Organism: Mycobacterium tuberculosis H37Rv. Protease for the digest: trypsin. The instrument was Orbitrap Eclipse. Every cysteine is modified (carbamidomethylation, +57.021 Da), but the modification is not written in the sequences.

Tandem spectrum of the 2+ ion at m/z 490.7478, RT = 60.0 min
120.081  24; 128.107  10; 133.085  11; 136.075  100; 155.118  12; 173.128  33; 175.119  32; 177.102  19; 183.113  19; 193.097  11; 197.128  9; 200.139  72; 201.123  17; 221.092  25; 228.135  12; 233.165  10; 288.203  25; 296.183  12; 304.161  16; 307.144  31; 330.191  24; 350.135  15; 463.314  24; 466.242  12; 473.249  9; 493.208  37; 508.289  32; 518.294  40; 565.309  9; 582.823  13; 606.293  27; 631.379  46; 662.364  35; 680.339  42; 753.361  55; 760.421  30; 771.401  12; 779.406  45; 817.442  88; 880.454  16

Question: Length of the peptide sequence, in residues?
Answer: It contains 8 residues.

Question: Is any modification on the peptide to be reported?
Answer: Negative.

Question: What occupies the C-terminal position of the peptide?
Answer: It is lysine (K).

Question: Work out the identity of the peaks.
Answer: y2 = 307.144, y4 = 493.208, y5 = 606.293, y6 = 753.361, b2 = 228.135, a2 = 200.139, immonium F = 120.081

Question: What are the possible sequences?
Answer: NIFIGECK
Estimated probability: 98%
Likely interfering peptide: YGELTELR (2+, m/z 490.76): y1 = 175.119, b2 = 221.092, y2 = 288.203, b3 = 350.135, y4 = 518.294, y5 = 631.379, y6 = 760.421, y7 = 817.442